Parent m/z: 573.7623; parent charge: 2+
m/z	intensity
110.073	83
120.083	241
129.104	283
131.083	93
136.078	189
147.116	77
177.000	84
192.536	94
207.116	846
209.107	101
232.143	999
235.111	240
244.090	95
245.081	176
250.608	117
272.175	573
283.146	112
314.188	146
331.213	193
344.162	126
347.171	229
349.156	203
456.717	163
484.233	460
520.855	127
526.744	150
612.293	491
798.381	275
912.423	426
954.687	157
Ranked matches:
1. SFNWQHN[+0.9840]GR 99%
Mods: deamidation on N7; Elemental formula: C50H67N17O15; Monoisotopic mass: 1145.5003 Da; Protein match: Fibroblast growth factor 10 (FGF10, O15520); Position in protein: 166-174; Organism: Homo sapiens; Order not shown by the fragments: S1-F2, G8-R9
Fragment assignments: 110.073 = imm(H); 120.083 = imm(F); 207.116 = a2; 232.143 = y2; 235.111 = b2; 347.171 = y3; 349.156 = b3; 456.717 = y7^2; 484.233 = y4; 612.293 = y5; 798.381 = y6; 912.423 = y7

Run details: Organism of origin: Homo sapiens. Fragment ions were generated by HCD.